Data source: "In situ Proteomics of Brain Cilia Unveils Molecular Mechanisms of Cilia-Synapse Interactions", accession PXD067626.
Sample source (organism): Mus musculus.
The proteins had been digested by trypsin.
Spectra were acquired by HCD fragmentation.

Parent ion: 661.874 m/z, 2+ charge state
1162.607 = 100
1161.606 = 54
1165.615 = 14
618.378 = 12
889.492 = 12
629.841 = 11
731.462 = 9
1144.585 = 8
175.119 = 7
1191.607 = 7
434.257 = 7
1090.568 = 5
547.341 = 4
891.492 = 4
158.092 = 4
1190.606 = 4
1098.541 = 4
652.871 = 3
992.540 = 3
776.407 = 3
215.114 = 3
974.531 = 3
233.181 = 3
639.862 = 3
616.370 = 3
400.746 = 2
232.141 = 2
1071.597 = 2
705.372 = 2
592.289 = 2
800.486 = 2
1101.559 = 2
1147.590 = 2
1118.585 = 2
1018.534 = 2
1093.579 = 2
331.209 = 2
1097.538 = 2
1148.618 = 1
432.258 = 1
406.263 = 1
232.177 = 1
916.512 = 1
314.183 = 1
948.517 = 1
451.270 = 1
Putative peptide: (+304.21)-ELAIC(+57.02)TVGR, probability 99%
Modified residues: a TMTpro tag on the N-terminus and carbamidomethylation on C5; Theoretical neutral mass: 1321.7349 Da; Share of listed intensity explained: 27%; Backbone bonds with an ion: 8 of 8; Protein match: Serine/threonine-protein kinase mTOR (Mtor, Q9JLN9); Species: Mus musculus; Neutral mass: 1321.733 Da; Order taken from the database: none
Ions assigned: y1-NH3+ (158.092); y1+ (175.119); y2-NH3+ (215.114); y2+ (232.141); y3-NH3+ (314.183); y3+ (331.209); a1+ (406.263); y4+ (432.258); b1+ (434.257); b2+ (547.341); y5+ (592.289); b3+ (618.378); p-H2O++ (652.871); y6+ (705.372); b4+ (731.462); y7+ (776.407); y8+ (889.492); b5+ (891.492); b6-H2O+ (974.531); b6+ (992.540)